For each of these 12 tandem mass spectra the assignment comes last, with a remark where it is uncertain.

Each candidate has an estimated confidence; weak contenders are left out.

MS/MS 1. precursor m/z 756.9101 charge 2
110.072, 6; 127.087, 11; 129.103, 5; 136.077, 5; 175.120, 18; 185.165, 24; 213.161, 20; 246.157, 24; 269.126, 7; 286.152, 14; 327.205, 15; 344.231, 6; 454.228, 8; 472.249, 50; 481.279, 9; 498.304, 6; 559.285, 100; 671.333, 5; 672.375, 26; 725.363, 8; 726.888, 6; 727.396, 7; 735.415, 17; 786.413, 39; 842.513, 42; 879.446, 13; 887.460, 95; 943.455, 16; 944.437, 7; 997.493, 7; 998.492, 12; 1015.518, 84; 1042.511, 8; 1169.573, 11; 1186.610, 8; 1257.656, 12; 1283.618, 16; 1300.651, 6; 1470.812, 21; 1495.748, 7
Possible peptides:
* VLNK(+43.01)QTNISPEAR: fairly confident
Fragment assignments:
175.120: y1
185.165: a2
213.161: b2
246.157: y2
286.152: internal NK(+43.01)
327.205: b3
472.249: y4
481.279: b4-NH3
498.304: b4
559.285: y5
672.375: y6
786.413: y7
887.460: y8
997.493: y9-H2O
998.492: y9-NH3
1015.518: y9
1186.610: y10
1283.618: y11-NH3
1300.651: y11

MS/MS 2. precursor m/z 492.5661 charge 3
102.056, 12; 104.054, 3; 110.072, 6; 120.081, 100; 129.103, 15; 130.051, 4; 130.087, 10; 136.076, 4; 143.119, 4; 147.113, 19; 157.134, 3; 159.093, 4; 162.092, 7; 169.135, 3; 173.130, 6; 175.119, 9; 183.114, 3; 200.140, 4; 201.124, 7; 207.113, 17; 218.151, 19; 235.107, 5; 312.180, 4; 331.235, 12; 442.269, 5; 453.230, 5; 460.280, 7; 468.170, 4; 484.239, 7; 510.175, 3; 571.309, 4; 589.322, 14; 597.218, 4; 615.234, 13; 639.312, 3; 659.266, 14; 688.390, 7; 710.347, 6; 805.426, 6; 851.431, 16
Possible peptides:
* FSLTDAEVEELAK with an aluminium ion in place of three protons (+23.958 Da) (unlocalised): fairly confident
Fragment assignments:
102.056: imm. E
120.081: imm. F
129.103: y1-H2O
130.087: y1-NH3
147.113: y1
200.140: y2-H2O
201.124: y2-NH3
207.113: a2
218.151: y2
235.107: b2
331.235: y3
442.269: y4-H2O
460.280: y4
571.309: y5-H2O
589.322: y5
659.266: b6
688.390: y6

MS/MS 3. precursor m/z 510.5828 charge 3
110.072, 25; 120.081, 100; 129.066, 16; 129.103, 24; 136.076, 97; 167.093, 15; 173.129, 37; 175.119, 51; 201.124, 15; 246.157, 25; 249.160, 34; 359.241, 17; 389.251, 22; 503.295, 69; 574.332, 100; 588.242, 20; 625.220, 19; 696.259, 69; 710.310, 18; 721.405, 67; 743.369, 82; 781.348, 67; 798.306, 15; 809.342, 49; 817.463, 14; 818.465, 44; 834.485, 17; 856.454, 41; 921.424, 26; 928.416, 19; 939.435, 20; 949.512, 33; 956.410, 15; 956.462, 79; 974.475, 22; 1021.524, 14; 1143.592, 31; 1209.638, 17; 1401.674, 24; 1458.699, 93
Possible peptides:
* AGEEH(+57.02)DIFANTLR: leaning
* AGE(+57.02)EHDIFANTLR: doubtful
* AGEE(+57.02)HDIFANTLR: doubtful
The doubt is over which residue is modified.
Fragment assignments (first sequence):
110.072: imm. H
120.081: imm. F
129.066: b2
175.119: y1
389.251: y3
503.295: y4
574.332: y5
696.259: b6
721.405: y6
781.348: a7
809.342: b7
817.463: y7-NH3
834.485: y7
928.416: a8
949.512: y8
956.410: b8
1143.592: y9
1401.674: y11
1458.699: y12

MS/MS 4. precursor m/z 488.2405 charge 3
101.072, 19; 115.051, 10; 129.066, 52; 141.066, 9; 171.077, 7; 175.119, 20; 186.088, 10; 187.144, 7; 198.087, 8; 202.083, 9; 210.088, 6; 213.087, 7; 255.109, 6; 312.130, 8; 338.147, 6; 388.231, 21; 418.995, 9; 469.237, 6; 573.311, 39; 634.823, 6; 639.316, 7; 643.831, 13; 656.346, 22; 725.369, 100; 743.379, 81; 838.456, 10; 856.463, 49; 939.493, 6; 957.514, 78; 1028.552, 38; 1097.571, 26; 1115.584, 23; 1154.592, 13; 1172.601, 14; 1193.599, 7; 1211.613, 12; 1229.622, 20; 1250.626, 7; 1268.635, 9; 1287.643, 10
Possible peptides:
* AGGGSATLSM(+57.02)GQAAAR: doubtful
Fragment assignments:
101.072: a2
129.066: b2
175.119: y1
186.088: b3
202.083: internal GGS
312.130: b5-H2O
388.231: y4
573.311: y6
639.316: y13++

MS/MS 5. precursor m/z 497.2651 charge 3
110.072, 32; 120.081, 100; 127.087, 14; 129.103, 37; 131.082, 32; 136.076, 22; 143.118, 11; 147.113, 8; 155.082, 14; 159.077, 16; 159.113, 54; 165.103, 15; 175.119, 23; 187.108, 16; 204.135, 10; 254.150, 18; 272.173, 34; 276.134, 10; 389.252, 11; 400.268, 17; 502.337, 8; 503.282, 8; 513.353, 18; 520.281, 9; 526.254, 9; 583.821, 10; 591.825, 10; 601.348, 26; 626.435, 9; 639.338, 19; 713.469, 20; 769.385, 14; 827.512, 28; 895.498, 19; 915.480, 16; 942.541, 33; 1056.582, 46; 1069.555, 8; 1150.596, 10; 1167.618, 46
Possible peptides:
* SAFQNN(+0.98)NSLLKPR: fairly confident
* SAFQN(+0.98)NNSLLKPR: doubtful
The doubt is over which residue is modified.
Fragment assignments (first sequence):
120.081: imm. F
131.082: a2
159.077: b2
175.119: y1
272.173: y2
276.134: internal FQ
400.268: y3
513.353: y4
520.281: y9-NH3++
583.821: y10-H2O++
626.435: y5
713.469: y6
827.512: y7
942.541: y8
1056.582: y9
1167.618: y10-NH3

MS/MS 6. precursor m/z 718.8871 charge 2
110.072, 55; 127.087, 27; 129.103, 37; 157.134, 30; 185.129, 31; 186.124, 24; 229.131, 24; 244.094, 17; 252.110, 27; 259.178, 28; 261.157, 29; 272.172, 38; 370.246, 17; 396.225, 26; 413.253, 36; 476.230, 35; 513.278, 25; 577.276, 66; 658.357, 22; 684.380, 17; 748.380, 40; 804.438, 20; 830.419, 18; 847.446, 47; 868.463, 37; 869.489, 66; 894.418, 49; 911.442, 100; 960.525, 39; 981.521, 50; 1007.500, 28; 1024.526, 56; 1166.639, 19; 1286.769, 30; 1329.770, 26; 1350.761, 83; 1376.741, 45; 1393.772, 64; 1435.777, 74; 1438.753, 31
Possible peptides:
* HNAQLDVQVGIGGK via the M+1 peak: tentative
Fragment assignments:
110.072: imm. H
129.103: y1-H2O
186.124: y2-H2O
252.110: b2
261.157: y3
1166.639: y12-H2O

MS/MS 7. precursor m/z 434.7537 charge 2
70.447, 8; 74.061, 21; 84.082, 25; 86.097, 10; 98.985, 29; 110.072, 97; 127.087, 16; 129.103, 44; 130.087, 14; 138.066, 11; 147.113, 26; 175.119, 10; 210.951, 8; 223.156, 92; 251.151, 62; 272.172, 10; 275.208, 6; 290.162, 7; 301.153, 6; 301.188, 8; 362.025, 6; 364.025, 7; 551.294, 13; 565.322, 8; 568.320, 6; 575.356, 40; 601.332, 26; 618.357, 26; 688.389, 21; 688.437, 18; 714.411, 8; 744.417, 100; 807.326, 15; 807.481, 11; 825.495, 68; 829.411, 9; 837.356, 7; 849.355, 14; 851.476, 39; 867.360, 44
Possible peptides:
* HITAGAK(+43.01)K: tentative
Fragment assignments:
74.061: imm. T
84.082: imm. K-NH3
86.097: imm. L/I
110.072: imm. H
129.103: y1-H2O
130.087: y1-NH3
147.113: y1
223.156: a2
251.151: b2
301.153: internal TAGA
301.188: y2-NH3
551.294: b6
601.332: y6-NH3
618.357: y6
714.411: y7-NH3

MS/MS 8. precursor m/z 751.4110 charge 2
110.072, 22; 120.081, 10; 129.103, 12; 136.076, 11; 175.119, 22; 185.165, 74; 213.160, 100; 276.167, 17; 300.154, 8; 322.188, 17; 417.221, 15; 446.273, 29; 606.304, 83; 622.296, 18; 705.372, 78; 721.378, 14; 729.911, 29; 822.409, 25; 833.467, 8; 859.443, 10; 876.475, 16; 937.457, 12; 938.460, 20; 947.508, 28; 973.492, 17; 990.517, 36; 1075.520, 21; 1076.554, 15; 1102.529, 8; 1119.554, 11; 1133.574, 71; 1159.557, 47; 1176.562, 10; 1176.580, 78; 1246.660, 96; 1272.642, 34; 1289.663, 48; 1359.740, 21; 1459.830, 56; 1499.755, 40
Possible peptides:
* VLLGENK(+43.01)VC(+57.02)GLTR: fairly confident
Fragment assignments:
175.119: y1
185.165: a2
213.160: b2
276.167: y2
300.154: internal LGE
446.273: y4
606.304: y5
705.372: y6
859.443: y7-NH3
876.475: y7
973.492: y8-NH3
990.517: y8
1102.529: y9-NH3
1119.554: y9
1159.557: y10-NH3
1176.580: y10
1272.642: y11-NH3
1289.663: y11

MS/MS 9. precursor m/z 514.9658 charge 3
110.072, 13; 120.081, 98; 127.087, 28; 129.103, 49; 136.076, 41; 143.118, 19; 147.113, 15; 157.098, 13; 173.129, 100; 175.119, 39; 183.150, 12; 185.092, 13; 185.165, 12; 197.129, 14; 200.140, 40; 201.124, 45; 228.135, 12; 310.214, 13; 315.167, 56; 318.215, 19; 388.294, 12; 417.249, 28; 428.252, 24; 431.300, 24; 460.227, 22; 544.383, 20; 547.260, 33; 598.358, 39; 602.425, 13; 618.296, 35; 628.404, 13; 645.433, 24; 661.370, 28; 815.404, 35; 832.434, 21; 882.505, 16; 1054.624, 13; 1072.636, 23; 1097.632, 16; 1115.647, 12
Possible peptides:
* SLNIPSSGAATLIK(+43.01)K: fairly confident
Fragment assignments:
129.103: y1-H2O
147.113: y1
173.129: a2
201.124: b2
315.167: b3
318.215: y2
428.252: b4
431.300: y3
544.383: y4
628.404: y5-NH3
645.433: y5
1097.632: y11-H2O
1115.647: y11

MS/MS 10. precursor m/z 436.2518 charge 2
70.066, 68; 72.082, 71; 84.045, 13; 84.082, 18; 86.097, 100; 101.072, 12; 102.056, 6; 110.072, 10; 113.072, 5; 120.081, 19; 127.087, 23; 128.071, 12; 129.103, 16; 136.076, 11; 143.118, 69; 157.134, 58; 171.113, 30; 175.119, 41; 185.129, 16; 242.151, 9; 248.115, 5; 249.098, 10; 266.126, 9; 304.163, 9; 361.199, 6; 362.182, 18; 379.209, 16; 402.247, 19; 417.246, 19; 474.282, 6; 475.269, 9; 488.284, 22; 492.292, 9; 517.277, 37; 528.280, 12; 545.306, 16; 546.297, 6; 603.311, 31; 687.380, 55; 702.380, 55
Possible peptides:
* ALGIN(+0.98)QVR: confident
Fragment assignments:
72.082: imm. V
84.045: imm. Q-NH3
86.097: imm. L/I
101.072: imm. Q
143.118: internal LG-CO
157.134: a2
171.113: internal LG
175.119: y1
185.129: b2
242.151: b3
402.247: y3
517.277: y4
687.380: y6

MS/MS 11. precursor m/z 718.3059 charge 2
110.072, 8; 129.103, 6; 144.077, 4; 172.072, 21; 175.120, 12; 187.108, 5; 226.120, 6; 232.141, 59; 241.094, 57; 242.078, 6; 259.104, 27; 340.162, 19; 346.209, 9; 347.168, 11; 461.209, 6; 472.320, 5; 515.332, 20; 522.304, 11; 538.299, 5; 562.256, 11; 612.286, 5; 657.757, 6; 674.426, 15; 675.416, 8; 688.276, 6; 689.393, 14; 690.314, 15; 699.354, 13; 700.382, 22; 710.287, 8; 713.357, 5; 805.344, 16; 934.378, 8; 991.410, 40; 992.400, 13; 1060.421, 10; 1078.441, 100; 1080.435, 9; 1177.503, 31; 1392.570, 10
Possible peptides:
* NGSVSGEDQTNN(+0.98)GR: confident
Fragment assignments:
144.077: a2
172.072: b2
175.120: y1
187.108: internal SV
232.141: y2
241.094: b3-H2O
242.078: b3-NH3
259.104: b3
340.162: b4-H2O
347.168: y3
461.209: y4
562.256: y5
690.314: y6
805.344: y7
934.378: y8
991.410: y9
1060.421: y10-H2O
1078.441: y10
1177.503: y11

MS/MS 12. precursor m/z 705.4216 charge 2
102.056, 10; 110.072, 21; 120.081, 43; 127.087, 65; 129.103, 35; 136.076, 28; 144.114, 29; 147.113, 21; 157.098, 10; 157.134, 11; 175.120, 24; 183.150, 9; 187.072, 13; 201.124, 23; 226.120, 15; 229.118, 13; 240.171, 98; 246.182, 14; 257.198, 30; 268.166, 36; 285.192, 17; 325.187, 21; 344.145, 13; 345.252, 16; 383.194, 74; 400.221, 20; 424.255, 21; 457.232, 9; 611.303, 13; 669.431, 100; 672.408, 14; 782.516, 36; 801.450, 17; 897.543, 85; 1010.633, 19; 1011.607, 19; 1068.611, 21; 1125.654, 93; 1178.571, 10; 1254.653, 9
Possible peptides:
* K(+43.01)LDIDLPQVVVK: fairly confident
Fragment assignments:
129.103: y1-H2O
144.114: a1
147.113: y1
201.124: internal LD-CO
226.120: internal PQ
229.118: internal LD
246.182: y2
257.198: a2
268.166: b2-NH3
285.192: b2
325.187: internal PQV
344.145: internal DID
345.252: y3
383.194: b3-NH3
400.221: b3
424.255: internal PQVV
457.232: internal LDID
611.303: b5-NH3
669.431: y6
782.516: y7
897.543: y8
1010.633: y9
1125.654: y10

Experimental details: Biological source: Enterobacter cloacae. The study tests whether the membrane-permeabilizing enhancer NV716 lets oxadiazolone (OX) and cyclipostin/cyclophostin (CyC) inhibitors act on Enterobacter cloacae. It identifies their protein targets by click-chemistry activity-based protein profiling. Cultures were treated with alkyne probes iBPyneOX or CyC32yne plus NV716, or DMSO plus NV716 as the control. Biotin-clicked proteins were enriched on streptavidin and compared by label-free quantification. Cleavage enzyme: trypsin. Spectra from Q Exactive Plus. Fragment peaks have been charge-reduced to 1+ wherever their charge could be determined.